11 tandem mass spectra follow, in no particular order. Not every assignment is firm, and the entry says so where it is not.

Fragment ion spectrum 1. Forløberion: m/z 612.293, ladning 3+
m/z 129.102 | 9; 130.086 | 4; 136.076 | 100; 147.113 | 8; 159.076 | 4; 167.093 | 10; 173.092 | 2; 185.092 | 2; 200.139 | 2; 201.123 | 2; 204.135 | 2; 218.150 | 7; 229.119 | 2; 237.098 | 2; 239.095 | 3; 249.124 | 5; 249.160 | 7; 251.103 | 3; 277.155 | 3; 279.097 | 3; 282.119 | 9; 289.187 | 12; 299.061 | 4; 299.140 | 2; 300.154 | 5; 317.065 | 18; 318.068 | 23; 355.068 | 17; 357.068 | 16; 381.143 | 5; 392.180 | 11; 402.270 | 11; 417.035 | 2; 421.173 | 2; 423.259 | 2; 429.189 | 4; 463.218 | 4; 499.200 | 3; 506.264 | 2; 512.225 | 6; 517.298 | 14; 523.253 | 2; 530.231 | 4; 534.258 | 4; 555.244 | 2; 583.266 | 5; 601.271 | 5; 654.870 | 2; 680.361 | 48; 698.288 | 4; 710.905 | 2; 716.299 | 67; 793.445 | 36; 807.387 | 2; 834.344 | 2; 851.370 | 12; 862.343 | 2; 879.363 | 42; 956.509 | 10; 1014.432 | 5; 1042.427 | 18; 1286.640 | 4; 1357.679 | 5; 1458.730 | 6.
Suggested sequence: H(+57.02)SFTADYYLYDIAAK
Certainty: 0.50
Alternative assignments: (+57.02)-HSFTADYYLYDIAAK, 0.20; none of these, 0.30
Localization is not certain.
Ions assigned for the first candidate: y1 147.113 | y2 218.150 | y3 289.187 | y4 402.270 | y5 517.298 | y6 680.361 | y7 793.445 | y8 956.509 | b2 282.119 | b3 429.189 | b4 530.231 | b5 601.271 | b6 716.299 | b7 879.363 | b8 1042.427 | y1-H2O 129.102 | y1-NH3 130.086 | y2-H2O 200.139 | y2-NH3 201.123 | b4-H2O 512.225 | b5-H2O 583.266 | b6-H2O 698.288 | a1 167.093 | a7 851.370 | a8 1014.432 | int TA 173.092 | int DI 229.119 | int FT 249.124 | int YL-CO 249.160 | int DY-CO 251.103 | int YL 277.155 | int DY 279.097 | int DIA 300.154 | int LYD 392.180 | int YDIA 463.218 | int DYYL 555.244 | imm. Y 136.076

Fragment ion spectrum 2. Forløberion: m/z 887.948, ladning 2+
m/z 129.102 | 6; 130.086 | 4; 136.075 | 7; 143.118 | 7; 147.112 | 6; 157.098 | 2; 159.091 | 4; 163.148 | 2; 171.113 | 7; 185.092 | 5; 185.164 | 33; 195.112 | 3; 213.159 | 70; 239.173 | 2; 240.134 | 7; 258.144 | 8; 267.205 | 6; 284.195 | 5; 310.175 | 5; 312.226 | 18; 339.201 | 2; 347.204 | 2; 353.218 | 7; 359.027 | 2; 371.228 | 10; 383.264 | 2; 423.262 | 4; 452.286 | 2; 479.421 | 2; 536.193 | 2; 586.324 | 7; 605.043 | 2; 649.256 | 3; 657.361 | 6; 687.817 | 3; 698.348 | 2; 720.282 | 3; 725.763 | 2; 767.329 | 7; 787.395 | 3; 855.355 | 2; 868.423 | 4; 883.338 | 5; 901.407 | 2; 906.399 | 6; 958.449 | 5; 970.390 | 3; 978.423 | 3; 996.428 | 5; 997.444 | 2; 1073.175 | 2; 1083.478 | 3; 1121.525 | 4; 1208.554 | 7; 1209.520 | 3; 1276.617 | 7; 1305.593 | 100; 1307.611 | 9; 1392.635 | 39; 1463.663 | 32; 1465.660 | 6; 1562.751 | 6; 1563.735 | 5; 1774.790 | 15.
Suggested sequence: VLVASPSYD(+57.02)EAYLYK
Certainty: 0.40
Alternative assignments: VLVASPSYDE(+57.02)AYLYK, 0.30; none of these, 0.30
Localization is not certain.
Ions assigned for the first candidate: y1 147.112 | y2 310.175 | y3 423.262 | y4 586.324 | y5 657.361 | y7 958.449 | y8 1121.525 | y9 1208.554 | y10 1305.593 | y11 1392.635 | y12 1463.663 | y13 1562.751 | b2 213.159 | b3 312.226 | b4 383.264 | y1-H2O 129.102 | y1-NH3 130.086 | y11-H2O^2 687.817 | b5-H2O 452.286 | a2 185.164 | int VA-CO 143.118 | int SP-CO 157.098 | int VA 171.113 | int SP 185.092 | int VAS-H2O 240.134 | int VAS 258.144 | int LVA 284.195 | int LVAS 371.228 | int PSYD(+57.02)EA 720.282 | imm. Y 136.075

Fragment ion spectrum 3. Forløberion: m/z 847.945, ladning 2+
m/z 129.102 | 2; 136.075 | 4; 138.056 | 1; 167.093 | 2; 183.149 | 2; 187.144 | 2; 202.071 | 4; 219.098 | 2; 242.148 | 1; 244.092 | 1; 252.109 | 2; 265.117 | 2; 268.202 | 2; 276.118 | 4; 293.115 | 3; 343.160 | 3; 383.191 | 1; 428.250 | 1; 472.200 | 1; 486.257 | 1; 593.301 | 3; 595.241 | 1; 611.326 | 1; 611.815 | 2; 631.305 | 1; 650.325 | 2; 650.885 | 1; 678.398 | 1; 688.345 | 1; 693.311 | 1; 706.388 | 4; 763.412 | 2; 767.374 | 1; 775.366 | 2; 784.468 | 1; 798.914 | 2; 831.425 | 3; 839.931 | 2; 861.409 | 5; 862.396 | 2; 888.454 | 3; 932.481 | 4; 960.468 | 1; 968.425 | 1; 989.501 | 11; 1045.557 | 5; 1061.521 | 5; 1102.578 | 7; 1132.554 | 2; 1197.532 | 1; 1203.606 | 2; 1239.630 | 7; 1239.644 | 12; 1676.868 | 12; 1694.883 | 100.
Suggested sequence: VGEGIHLTLNE(+57.02)NSVR
Certainty: 0.35
Alternative assignments: none of these, 0.65
Ions assigned: y6 775.366 | y7 888.454 | y8 989.501 | y9 1102.578 | y10 1239.644 | b4 343.160 | b6 593.301 | b7 706.388 | y10-H2O^2 611.326 | y10-NH3^2 611.815 | b11-NH3 1203.606 | a2 129.102 | precursor 1694.883 | int GEG 244.092

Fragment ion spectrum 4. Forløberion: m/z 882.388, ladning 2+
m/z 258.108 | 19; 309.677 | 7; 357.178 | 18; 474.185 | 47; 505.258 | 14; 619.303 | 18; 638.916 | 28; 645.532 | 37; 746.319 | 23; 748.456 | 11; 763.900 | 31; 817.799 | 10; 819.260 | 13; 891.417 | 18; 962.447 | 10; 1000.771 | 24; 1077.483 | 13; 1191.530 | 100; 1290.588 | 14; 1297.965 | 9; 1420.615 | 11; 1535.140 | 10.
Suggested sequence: SEQEVNS(+27.99)ASNANAGTEK
Certainty: 0.40
Alternative assignments: none of these, 0.60
Ions assigned: y5 505.258 | y6 619.303 | y9 891.417 | y10 962.447 | y11 1077.483 | y12 1191.530 | y13 1290.588 | b4 474.185 | int EQ 258.108 | int QEV 357.178

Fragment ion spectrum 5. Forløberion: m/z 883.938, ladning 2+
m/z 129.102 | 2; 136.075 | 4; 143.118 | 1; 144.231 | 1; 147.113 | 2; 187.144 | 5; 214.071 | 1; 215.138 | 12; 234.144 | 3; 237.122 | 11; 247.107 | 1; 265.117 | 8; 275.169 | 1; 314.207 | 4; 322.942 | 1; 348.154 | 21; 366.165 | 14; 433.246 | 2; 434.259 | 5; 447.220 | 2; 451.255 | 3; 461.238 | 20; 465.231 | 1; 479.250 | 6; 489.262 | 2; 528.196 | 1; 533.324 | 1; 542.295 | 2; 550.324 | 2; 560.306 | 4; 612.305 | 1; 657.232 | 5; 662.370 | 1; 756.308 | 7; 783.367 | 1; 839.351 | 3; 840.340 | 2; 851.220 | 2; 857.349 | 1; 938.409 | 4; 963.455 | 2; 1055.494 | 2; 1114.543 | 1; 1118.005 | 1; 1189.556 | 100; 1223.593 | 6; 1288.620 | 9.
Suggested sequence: TYTIVPED(+57.02)EEVTVSK
Certainty: 0.40
Alternative assignments: TYTIVPEDE(+57.02)EVTVSK, 0.30; none of these, 0.30
Localization is not certain.
Ions assigned for the first candidate: y1 147.113 | y2 234.144 | y4 434.259 | y5 533.324 | y6 662.370 | y8 963.455 | y10 1189.556 | y11 1288.620 | b2 265.117 | b3 366.165 | b4 479.250 | y1-H2O 129.102 | b2-H2O 247.107 | b3-H2O 348.154 | b4-H2O 461.238 | b5-H2O 560.306 | a2 237.122 | a4 451.255 | int TI-CO 187.144 | int TI 215.138 | int TIV 314.207 | int PED(+57.02)E 528.196 | int PED(+57.02)EE 657.232 | int PED(+57.02)EEV 756.308 | imm. Y 136.075

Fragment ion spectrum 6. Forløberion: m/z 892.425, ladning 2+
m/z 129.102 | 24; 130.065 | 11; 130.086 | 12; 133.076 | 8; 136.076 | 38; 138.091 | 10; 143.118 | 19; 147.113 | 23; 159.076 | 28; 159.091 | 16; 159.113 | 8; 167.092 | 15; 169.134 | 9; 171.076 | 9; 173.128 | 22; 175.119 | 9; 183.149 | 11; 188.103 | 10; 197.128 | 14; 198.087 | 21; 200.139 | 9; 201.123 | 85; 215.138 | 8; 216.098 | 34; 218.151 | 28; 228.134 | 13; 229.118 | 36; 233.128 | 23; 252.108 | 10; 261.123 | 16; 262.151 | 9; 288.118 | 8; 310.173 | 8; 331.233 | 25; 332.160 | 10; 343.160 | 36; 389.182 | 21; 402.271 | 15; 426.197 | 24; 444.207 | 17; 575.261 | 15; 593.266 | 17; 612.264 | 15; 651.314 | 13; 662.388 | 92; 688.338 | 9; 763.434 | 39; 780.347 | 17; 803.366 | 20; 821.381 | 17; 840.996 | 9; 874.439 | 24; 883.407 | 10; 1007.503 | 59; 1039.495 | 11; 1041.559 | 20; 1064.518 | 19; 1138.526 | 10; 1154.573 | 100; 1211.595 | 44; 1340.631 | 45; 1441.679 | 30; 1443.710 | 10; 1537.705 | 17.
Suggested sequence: DINTE(+57.02)FDETPYALAK
Certainty: 0.70
Alternative assignments: none of these, 0.30
Ions assigned: y1 147.113 | y2 218.151 | y3 331.233 | y4 402.271 | y6 662.388 | y7 763.434 | y9 1007.503 | y10 1154.573 | y11 1340.631 | y12 1441.679 | b2 229.118 | b3 343.160 | b4 444.207 | y1-H2O 129.102 | y1-NH3 130.086 | y2-H2O 200.139 | y13-H2O 1537.705 | b4-H2O 426.197 | b5-H2O 612.264 | a2 201.123 | precursor-H2O^2 883.407 | int NT-CO 188.103 | int NT-H2O 198.087 | int NT 216.098 | int IN 228.134 | int PY-CO 233.128 | int PY 261.123 | int TE(+57.02) 288.118 | int PYA 332.160 | imm. Y 136.076

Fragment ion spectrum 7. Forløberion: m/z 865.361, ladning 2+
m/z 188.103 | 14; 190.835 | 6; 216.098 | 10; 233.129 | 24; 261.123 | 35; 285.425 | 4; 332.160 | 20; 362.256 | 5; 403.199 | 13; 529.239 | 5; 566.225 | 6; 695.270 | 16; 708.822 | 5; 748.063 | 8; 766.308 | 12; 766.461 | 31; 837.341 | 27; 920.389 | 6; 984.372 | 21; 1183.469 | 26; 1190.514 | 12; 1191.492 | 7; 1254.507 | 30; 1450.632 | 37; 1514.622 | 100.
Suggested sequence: NTPYAAQM(+15.99)AAED(+57.02)C(+57.02)SK
Certainty: 0.70
Alternative assignments: none of these, 0.30
Ions assigned: y4 566.225 | y5 695.270 | y6 766.308 | y7 837.341 | y8 984.372 | y10 1183.469 | y11 1254.507 | y13 1514.622 | b2 216.098 | y11-CH4SO 1190.514 | y13-CH4SO 1450.632 | b5-H2O 529.239 | a2 188.103 | int PY-CO 233.129 | int PY 261.123 | int PYA 332.160 | int PYAA 403.199

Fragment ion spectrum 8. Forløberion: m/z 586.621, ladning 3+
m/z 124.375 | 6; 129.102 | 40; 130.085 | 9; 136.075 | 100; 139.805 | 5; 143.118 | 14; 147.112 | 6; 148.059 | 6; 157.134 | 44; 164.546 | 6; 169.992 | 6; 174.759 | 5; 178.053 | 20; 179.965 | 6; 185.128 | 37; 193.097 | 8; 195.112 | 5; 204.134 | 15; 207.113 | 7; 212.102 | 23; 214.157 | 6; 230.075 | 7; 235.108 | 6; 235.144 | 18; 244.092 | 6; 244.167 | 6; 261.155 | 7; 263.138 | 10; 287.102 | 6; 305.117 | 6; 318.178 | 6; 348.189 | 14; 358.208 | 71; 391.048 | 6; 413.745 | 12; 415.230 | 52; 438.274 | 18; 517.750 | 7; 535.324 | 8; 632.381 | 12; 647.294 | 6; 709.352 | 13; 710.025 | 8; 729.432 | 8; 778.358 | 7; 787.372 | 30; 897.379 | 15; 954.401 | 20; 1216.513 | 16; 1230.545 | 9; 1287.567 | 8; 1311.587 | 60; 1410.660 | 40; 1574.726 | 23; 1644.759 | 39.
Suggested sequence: IAYVDQSH(+57.02)SNIDPNK
Certainty: 0.30
Alternative assignments: IAYVD(+57.02)QSHSNIDPNK, 0.20; IAYVDQSHSNID(+57.02)PNK, 0.20; none of these, 0.30
Localization is not certain.
Ions assigned for the first candidate: y1 147.112 | y2 261.155 | y3 358.208 | y11 1311.587 | y12 1410.660 | y13^2 787.372 | y14 1644.759 | b2 185.128 | b3 348.189 | y1-H2O 129.102 | y1-NH3 130.085 | y11-H2O^2 647.294 | y13-H2O^2 778.358 | a2 157.134 | int AY-CO 207.113 | int PN 212.102 | int AY 235.108 | int YV-CO 235.144 | int DQ 244.092 | int YV 263.138 | imm. Y 136.075

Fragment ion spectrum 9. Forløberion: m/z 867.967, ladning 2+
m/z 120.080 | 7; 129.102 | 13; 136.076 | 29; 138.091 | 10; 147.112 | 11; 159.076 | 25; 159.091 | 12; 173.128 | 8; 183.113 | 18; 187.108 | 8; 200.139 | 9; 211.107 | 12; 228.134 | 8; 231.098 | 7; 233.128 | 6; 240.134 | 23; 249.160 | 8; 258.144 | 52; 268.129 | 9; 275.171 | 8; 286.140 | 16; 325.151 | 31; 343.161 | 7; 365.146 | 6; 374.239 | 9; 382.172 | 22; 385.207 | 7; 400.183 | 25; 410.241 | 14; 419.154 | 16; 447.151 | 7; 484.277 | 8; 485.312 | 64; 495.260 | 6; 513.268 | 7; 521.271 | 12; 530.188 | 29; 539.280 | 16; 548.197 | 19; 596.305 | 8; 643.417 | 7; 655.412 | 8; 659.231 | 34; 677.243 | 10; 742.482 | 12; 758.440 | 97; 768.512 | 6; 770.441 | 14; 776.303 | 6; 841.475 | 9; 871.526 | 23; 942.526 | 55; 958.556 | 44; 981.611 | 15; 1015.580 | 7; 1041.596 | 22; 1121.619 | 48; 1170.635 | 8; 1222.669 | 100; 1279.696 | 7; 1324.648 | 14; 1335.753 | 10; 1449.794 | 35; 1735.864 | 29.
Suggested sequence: E(+57.02)VNITYSLPSSLVQK
Certainty: 0.65
Alternative assignments: (+57.02)-EVNITYSLPSSLVQK, 0.05; none of these, 0.30
Localization is not certain.
Ions assigned for the first candidate: y1 147.112 | y2 275.171 | y3 374.239 | y7 758.440 | y8 871.526 | y9 958.556 | y10 1121.619 | y11 1222.669 | y12 1335.753 | y13 1449.794 | b2 286.140 | b3 400.183 | b4 513.268 | y1-H2O 129.102 | b2-H2O 268.129 | b3-H2O 382.172 | b4-H2O 495.260 | b5-H2O 596.305 | a1 159.076 | a2 258.144 | int NI-CO 200.139 | int NI 228.134 | int SLPS 385.207 | int PSSLV 484.277 | imm. Y 136.076

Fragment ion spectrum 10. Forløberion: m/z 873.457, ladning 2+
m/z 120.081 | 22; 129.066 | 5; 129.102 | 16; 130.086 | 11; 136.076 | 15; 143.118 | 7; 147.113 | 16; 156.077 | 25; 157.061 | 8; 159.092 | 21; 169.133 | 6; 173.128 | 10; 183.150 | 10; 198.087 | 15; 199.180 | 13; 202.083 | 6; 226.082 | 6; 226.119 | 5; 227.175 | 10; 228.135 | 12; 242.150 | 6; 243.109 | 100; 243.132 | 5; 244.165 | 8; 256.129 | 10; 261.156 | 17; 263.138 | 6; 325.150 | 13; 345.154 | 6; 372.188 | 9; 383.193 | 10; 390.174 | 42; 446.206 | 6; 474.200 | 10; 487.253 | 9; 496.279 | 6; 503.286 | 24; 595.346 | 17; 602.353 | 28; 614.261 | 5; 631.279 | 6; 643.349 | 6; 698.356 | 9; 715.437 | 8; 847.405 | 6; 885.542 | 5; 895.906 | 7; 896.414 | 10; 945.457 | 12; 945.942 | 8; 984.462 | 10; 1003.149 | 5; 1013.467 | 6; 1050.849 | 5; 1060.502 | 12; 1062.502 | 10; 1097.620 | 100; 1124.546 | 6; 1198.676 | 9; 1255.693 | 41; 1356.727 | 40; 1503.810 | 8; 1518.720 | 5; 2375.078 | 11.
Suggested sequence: (+57.02)-ANFTGTPDGLIVIENK
Certainty: 0.75
Alternative assignments: none of these, 0.25
Ions assigned: y1 147.113 | y2 261.156 | y4 503.286 | y5 602.353 | y6 715.437 | y8 885.542 | y10 1097.620 | y11 1198.676 | y12 1255.693 | y14 1503.810 | b1 129.066 | b2 243.109 | b3 390.174 | b13 1356.727 | y1-H2O 129.102 | y1-NH3 130.086 | y3-H2O 372.188 | b2-NH3 226.082 | b4-NH3 474.200 | b6-H2O 631.279 | b10-H2O 1013.467 | int LI-CO 199.180 | int LI 227.175 | int IE 243.132 | int GTP 256.129 | int PDGL 383.193 | int PDGLI 496.279 | int PDGLIV 595.346 | imm. F 120.081

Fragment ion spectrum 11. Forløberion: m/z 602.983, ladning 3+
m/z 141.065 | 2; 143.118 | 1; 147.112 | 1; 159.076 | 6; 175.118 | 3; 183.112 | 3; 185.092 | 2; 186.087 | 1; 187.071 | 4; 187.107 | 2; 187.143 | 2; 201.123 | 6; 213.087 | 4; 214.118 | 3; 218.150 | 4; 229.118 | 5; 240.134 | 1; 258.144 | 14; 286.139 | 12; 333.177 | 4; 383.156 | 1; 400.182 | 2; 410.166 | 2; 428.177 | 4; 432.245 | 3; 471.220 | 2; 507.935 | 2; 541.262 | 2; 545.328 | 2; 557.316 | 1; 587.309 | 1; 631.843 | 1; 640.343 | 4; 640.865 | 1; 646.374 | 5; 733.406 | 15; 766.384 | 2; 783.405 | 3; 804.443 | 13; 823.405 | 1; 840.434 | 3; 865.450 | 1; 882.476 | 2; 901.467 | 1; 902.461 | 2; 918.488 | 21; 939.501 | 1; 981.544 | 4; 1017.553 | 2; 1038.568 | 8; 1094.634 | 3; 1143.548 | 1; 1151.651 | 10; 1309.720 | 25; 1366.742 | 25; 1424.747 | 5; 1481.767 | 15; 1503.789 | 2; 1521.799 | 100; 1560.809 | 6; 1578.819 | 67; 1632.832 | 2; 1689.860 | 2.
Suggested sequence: none found

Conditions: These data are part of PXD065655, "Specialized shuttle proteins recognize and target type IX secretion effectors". Sample origin: Flavobacterium johnsoniae. Digestion of the proteins employed trypsin. Spectra were acquired on Q Exactive Plus. Peaks come from MaxQuant's processed lists, in which most multiply charged fragments are given as 1+.